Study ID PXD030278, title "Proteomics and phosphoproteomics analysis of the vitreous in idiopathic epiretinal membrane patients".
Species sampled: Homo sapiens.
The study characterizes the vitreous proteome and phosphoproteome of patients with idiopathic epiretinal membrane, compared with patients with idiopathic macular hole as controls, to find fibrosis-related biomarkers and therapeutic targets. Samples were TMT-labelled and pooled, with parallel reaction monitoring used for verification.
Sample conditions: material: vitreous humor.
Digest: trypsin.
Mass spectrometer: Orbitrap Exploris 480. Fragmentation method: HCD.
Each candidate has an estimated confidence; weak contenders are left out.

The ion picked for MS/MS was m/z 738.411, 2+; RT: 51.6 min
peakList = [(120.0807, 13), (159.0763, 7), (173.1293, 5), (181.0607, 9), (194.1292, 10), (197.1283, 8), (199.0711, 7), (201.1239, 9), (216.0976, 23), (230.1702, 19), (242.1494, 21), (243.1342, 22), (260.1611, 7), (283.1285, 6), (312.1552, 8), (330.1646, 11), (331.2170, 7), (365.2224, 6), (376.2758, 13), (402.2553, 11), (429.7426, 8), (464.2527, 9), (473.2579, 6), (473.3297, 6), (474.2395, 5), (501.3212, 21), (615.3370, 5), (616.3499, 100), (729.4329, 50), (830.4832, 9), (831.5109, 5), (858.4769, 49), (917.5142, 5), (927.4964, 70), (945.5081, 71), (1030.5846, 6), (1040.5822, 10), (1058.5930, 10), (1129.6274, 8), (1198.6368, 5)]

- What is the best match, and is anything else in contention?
    [TMT6plex]-TAVDLESLASQL: very high

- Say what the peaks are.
  int(AS) at 159.0763, int(SL-CO) at 173.1293, int(SL) at 201.1239, int(SQ) at 216.0976, tag ion at 230.1702, y2-H2O at 242.1494, y2-NH3 at 243.1342, y2 at 260.1611, y3-NH3 at 330.1646, b1 at 331.2170, b2 at 402.2553, a3 at 473.3297, b3 at 501.3212, b4 at 616.3499, b5 at 729.4329, a6 at 830.4832, b6 at 858.4769, a7 at 917.5142, b7-H2O at 927.4964, b7 at 945.5081, b8-H2O at 1040.5822, b8 at 1058.5930, b9 at 1129.6274